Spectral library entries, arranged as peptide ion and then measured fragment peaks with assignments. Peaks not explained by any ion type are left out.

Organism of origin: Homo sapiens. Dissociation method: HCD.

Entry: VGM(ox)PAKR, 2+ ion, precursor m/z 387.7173
129.102 10 a2
157.097 12 b2
157.108 1 y1-H2O
175.118 11 y1
205.064 5 int(GM(ox))
236.155 9 y4 2+
240.134 5 b3-CH4SO
277.673 13 y5-CH4SO 2+
297.192 1 int(PAK)
303.212 1 y2
304.131 11 b3
306.183 12 y6-CH4SO 2+
309.672 12 y5 2+
338.182 22 y6 2+
355.718 51 prec-CH4SO 2+
374.248 4 y3
454.278 6 y4-NH3
471.302 100 y4
554.337 7 y5-CH4SO
611.361 21 y6-CH4SO
618.338 6 y5
675.357 19 y6
Chance of being right: 99%

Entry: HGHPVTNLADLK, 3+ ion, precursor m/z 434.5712
110.072 22 Imm-H
129.102 28 y1-H2O
130.087 17 y1-NH3
147.113 32 y1
167.093 4 a2
169.134 38 int(PV-CO)
195.088 30 b2
197.128 8 int(PV)
200.140 5 int(NL-CO)
215.104 6 b4 2+
216.098 13 int(TN)
228.135 5 int(NL)
242.187 7 y2-H2O
260.197 57 y2
264.638 12 b5 2+
299.172 5 int(NLA)
300.155 8 int(LAD)
306.156 12 b6-H2O 2+
314.136 100 b3-H2O
329.183 8 int(TNL)
332.147 59 b3
363.177 12 b7-H2O 2+
372.183 23 b7 2+
375.225 11 y3
412.219 4 int(PVTN)
414.197 5 int(NLAD)
428.725 17 b8 2+
446.261 16 y4
485.783 4 y9 2+
500.274 4 a5
513.247 6 b10-NH3 2+
521.757 8 b10 2+
528.268 12 b5
559.346 10 y5
611.306 6 b6-H2O
629.320 3 b6
673.389 14 y6
743.359 13 b7
774.435 44 y7
873.504 5 y8
1042.503 4 b10
Chance of being right: 99%

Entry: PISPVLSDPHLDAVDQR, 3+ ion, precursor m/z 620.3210
110.071 6 Imm-H
157.096 3 int(SP-CO)
169.132 10 int(PV-CO)
175.117 4 y1
183.148 47 a2
185.090 4 int(SP)
197.127 11 int(PV)
201.122 6 int(IS)
207.123 4 int(PH-CO)
211.142 17 b2
223.153 2 int(HL-CO)
235.117 40 int(PH)
251.148 3 int(HL)
266.148 5 int(SPV-H2O)
280.164 3 b3-H2O
284.158 15 int(SPV)
286.147 7 y2-NH3
298.173 16 b3
303.175 100 y2
310.210 5 int(PVL)
316.148 2 int(LSD)
348.200 4 int(PHL)
366.173 2 int(HLD)
397.242 8 int(ISPV)
418.199 3 y3
463.226 5 int(DPHL)
477.239 13 y8 2+
512.267 16 int(PVLSD)
516.760 2 y9-H2O 2+
517.264 4 y4
525.765 29 y9 2+
534.265 3 int(PHLDA)
588.305 20 y5
607.377 2 b6
633.327 3 int(PHLDAV)
683.337 6 y12 2+
703.330 23 y6
781.395 5 y14 2+
791.429 3 b8-H2O
809.435 6 b8
816.414 32 y7
824.908 5 y15 2+
953.472 4 y8
1050.524 34 y9
1165.554 3 y10
1252.578 4 y11
Chance of being right: 95%

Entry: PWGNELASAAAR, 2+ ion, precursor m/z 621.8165
159.092 13 Imm-W
175.119 6 y1
246.156 2 y2
256.145 37 a2
284.139 29 b2
301.114 1 int(GNE)
317.194 3 y3
341.162 6 b3
388.231 6 y4
455.203 3 b4
475.262 14 y5
546.300 37 y6
567.219 2 b5-NH3
573.291 5 y11 2+
584.246 5 b5
613.302 3 prec-NH3 2+
659.384 33 y7
697.333 2 b6
770.413 2 y8-H2O
788.423 14 y8
885.440 2 y9-NH3
902.466 15 y9
941.484 3 y10-H2O
942.473 3 y10-NH3
959.491 100 y10
1145.566 29 y11
Chance of being right: 99%

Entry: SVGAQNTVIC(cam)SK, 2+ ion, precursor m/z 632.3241
101.072 19 Imm-Q
129.066 10 int(GA)
129.103 28 y1-H2O
130.087 5 y1-NH3
133.044 3 Imm-C(cam)
147.113 10 y1
159.113 100 a2
173.129 13 int(TV-CO)
183.113 3 int(TV-H2O)
187.108 31 b2
200.103 7 int(AQ)
201.124 8 int(TV)
216.099 4 int(NT)
216.135 3 a3
226.118 4 b3-H2O
234.145 19 y2
244.130 31 b3
257.125 7 int(GAQ)
274.120 6 int(IC(cam))
287.172 5 a4
297.155 5 b4-H2O
315.166 11 b4
394.176 41 y3
425.213 4 b5-H2O
466.239 10 y8-H2O 2+
475.247 4 y8 2+
507.261 37 y4
530.270 5 y10-H2O 2+
530.762 4 y10-NH3 2+
606.331 16 y5
707.378 18 y6
803.407 4 y7-H2O
804.394 6 y7-NH3
821.421 32 y7
932.456 11 y8-NH3
949.477 13 y8
1020.513 5 y9
1060.519 5 y10-NH3
1077.537 36 y10
Chance of being right: 99%

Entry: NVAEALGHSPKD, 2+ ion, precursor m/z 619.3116
186.123 100 a2
214.118 52 b2
226.155 4 int(PK)
272.123 5 int(AEA)
285.154 22 b3
359.187 16 y3
446.223 15 y4
485.232 5 b5
512.755 16 y10 2+
583.282 6 y5
640.303 23 y6
753.388 8 y7
824.418 27 y8
879.424 6 b9
935.442 7 y9-H2O
953.456 27 y9
1006.490 7 y10-H2O
1024.502 80 y10
Chance of being right: 99%